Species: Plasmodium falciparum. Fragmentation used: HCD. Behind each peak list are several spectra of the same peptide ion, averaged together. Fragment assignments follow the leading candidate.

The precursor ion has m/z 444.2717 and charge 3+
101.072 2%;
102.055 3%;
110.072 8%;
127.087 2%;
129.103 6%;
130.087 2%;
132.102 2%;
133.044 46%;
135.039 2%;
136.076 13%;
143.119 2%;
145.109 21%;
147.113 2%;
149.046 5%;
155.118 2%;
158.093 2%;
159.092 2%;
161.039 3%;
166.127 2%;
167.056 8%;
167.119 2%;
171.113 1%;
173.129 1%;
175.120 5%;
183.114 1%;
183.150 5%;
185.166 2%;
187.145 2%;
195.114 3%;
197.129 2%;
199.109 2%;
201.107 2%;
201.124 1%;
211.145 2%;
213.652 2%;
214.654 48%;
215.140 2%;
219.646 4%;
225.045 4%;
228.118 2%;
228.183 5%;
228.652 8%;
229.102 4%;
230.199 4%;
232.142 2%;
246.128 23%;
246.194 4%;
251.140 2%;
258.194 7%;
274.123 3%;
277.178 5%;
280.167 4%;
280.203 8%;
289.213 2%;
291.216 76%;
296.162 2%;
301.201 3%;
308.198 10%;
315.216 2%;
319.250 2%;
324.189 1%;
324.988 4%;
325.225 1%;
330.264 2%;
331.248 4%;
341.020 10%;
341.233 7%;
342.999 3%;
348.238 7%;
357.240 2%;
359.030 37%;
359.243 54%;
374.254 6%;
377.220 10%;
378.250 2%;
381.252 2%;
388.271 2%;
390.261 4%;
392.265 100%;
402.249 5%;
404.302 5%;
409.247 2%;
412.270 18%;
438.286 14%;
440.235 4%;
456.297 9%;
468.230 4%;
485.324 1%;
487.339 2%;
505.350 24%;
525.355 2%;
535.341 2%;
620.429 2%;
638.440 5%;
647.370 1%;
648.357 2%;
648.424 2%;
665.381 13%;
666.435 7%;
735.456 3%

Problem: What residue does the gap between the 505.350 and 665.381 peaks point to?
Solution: The separation is 160.031, consistent with cysteine (C) with carbamidomethylation at residue mass 160.031.

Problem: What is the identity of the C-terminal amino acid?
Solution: K (lysine).

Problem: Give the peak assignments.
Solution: immonium C(cam) 133.044, intact tag 145.109, int(PP-28) 167.119, int(TP-28) 171.113, int(PL-28) 183.150, int(IT-28) 187.145, int(PP) 195.114, int(IT-18) 197.129, int(TP) 199.109, int(PL) 211.145, int(IT) 215.140, a(1) 230.199, int(LC(cam)-28) 246.128, b(1) 258.194, int(LC(cam)) 274.123, y(1) 291.216, int(TPP) 296.162, int(PPL) 308.198, y(4)-18^2 324.189, a(2) 331.248, b(2)-18 341.233, b(2) 359.243, y(2)-18 374.254, y(2) 392.265, int(TPPL) 409.247, b(3)-18 438.286, b(3) 456.297, int(PPLC(cam)) 468.230, y(3)-18 487.339, y(3) 505.350, b(4)-18 535.341, a(5) 638.440, y(4)-18 647.370, y(4)-17 648.357, b(5)-18 648.424, y(4) 665.381, b(5) 666.435

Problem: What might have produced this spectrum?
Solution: (itraq4)-LTPPLC(cam)ITK(itraq4) (confident)